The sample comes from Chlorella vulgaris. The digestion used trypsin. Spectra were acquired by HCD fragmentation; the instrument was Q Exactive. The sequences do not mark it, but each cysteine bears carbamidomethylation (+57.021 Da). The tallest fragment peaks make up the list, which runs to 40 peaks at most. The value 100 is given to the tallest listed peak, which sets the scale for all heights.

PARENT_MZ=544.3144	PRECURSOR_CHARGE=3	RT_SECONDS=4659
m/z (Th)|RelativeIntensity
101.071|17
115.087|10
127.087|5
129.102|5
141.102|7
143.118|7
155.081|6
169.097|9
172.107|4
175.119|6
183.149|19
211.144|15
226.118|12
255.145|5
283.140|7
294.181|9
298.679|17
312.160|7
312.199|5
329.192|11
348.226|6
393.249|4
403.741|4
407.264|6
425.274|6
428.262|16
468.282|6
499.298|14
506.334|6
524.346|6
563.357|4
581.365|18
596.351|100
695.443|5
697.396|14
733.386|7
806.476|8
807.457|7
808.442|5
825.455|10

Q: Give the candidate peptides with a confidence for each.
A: LPITVGPQQTPAVGPR
Probability: 0.99

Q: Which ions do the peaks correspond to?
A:
m/z 596.351: y(6)
m/z 183.149: a(2)
m/z 581.365: b(6)
m/z 101.071: Q immonium
m/z 298.679: y(6)++
m/z 428.262: y(4)
m/z 211.144: b(2)
m/z 697.396: y(7)
m/z 499.298: y(5)
m/z 226.118: internal PQ
m/z 329.192: y(3)
m/z 825.455: y(8)
m/z 169.097: internal PA
m/z 806.476: b(8)
m/z 283.140: internal GPQ
m/z 141.102: internal PA-CO
m/z 155.081: internal GP
m/z 407.264: b(4)-H2O
m/z 175.119: y(1)
m/z 506.334: b(5)-H2O
m/z 425.274: b(4)
m/z 468.282: internal PITVG
m/z 524.346: b(5)
m/z 127.087: internal GP-CO
m/z 255.145: y(2)-NH3
m/z 563.357: b(6)-H2O

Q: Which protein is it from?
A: Uncharacterized protein (D9Q98_005915, A0A9D4Z115), residues 111 to 126.

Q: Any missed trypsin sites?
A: None present.